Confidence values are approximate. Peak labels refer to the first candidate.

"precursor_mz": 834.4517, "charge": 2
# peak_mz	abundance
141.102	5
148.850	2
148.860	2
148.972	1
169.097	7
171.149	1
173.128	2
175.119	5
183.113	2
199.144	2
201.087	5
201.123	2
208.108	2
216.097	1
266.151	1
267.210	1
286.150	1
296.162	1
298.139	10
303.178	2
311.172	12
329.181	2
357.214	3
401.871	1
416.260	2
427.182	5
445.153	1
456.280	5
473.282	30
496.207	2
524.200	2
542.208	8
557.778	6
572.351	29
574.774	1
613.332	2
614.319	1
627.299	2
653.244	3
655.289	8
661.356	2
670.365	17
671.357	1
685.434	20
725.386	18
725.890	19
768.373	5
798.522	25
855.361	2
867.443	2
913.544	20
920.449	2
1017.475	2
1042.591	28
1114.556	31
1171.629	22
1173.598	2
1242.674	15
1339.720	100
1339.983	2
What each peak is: 141.102 = internal-PA-CO | 169.097 = internal-PA | 173.128 = a2+ | 175.119 = y1+ | 183.113 = b2-H2O+ | 201.087 = internal-AE | 201.123 = b2+ | 216.097 = internal-SQ | 286.150 = y2-NH3+ | 298.139 = internal-PAE | 303.178 = y2+ | 311.172 = b3-H2O+ | 329.181 = b3+ | 416.260 = y3+ | 427.182 = internal-PAEE | 445.153 = internal-AEED | 473.282 = y4+ | 542.208 = internal-PAEED | 572.351 = y5+ | 655.289 = internal-PAEEDL | 661.356 = y12-H2O++ | 670.365 = y12++ | 685.434 = y6+ | 725.386 = y13-H2O++ | 725.890 = y13-H2O++ iso1 | 798.522 = y7+ | 913.544 = y8+ | 1042.591 = y9+ | 1171.629 = y10+ | 1242.674 = y11+ | 1339.720 = y12+
Top candidate: LSQPAEEDLIVGLQR (0.99)
Mods: none
Elemental formula: C72H122N20O25
Theoretical neutral mass: 1666.8890 Da
Mass error: -0.1 ppm
Matched intensity: 82%
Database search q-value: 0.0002
Neutral mass: 1666.889 Da

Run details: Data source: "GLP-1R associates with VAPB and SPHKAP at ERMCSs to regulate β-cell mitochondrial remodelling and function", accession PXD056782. organism=Rattus norvegicus. The study asks how the activated GLP-1 receptor in pancreatic beta cells links to mitochondrial remodelling. Anti-FLAG co-immunoprecipitates from rat INS-1 832/3 cells stably expressing SNAP/FLAG-tagged human GLP-1R were analysed by label-free LC-MS/MS to define receptor interactors under vehicle versus brief agonist stimulation. Conditions of this sample: material: beta cell line (insulinoma cells); extract: anti-FLAG co-immunoprecipitate, on-bead tryptic digest. Peptides were generated by digestion with trypsin. Run on Q Exactive, fragmented with HCD.